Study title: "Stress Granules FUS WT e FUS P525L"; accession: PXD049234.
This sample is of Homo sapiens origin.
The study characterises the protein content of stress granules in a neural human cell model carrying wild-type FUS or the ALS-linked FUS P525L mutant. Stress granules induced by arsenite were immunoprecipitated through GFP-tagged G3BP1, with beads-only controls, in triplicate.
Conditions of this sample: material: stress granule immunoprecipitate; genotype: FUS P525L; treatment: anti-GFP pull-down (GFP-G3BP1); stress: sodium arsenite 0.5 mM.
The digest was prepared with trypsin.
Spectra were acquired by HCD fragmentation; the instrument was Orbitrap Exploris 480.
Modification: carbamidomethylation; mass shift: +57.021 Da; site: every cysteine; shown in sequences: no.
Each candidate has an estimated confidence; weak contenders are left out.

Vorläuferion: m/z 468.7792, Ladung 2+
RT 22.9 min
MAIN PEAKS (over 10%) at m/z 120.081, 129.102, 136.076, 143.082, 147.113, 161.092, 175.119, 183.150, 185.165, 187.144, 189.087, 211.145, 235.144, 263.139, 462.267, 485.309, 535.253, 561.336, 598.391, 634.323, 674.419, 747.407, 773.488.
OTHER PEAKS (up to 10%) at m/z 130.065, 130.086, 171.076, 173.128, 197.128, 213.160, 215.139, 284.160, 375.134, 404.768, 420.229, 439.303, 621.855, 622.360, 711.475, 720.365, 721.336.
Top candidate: YVLVSTVR
Posterior probability: 99%
PTMs: none
Molecular formula: C43H73N11O12
Protein: 3'-5' exoribonuclease HELZ2 (HELZ2, Q9BYK8)
Residues: 2805-2812
Taxon: Homo sapiens
Ion assignments: 136.076 -> Y immonium, 161.092 -> int(ST-CO), 171.076 -> int(ST-H2O), 175.119 -> y1, 185.165 -> int(VL-CO), 189.087 -> int(ST), 213.160 -> int(VL), 235.144 -> a2, 263.139 -> b2, 462.267 -> y4, 561.336 -> y5, 674.419 -> y6, 773.488 -> y7